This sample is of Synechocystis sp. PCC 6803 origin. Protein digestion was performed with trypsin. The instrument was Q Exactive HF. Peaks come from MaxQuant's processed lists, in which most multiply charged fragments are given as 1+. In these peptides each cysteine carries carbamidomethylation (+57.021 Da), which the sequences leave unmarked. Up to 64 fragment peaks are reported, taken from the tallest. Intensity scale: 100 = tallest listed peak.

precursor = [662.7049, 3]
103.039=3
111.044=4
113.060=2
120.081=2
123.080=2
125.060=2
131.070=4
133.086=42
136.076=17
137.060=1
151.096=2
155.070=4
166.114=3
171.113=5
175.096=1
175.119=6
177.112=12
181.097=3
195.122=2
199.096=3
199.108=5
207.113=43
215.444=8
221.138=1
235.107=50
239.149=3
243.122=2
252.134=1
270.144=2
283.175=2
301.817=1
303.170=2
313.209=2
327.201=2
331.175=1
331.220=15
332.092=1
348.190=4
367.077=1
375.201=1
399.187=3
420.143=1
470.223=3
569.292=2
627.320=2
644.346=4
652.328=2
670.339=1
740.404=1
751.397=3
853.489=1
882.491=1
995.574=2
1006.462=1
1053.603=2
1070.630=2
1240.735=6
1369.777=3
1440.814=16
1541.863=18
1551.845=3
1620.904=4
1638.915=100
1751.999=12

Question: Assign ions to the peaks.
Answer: y1 +R at 175.119 | y2 +R at 331.220 | y2++ at 166.114 | y5 +PTD at 644.346 | y9 at 1070.630 | y11 +AV at 1240.735 | y12 +E at 1369.777 | y13 +A at 1440.814 | y14 +T at 1541.863 | y15 +P at 1638.915 | y16 +L at 1751.999 | b2 +AY at 235.107 | b3 +L at 348.190 | y2-H2O at 313.209 | y5-NH3 at 627.320 | y6-NH3 at 740.404 | y7-NH3 at 853.489 | y9-NH3 at 1053.603 | y15-H2O at 1620.904 | a2 at 207.113 | AV internal at 171.113 | PT-H2O internal at 181.097 | PT internal at 199.108 | PTA-H2O internal at 252.134 | PTA internal at 270.144 | PTAE internal at 399.187 | PTAEA internal at 470.223 | PTAEAV internal at 569.292 | imm Y at 136.076

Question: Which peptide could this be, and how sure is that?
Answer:
1. AYLPTAEAVTVLLPTDRR: firm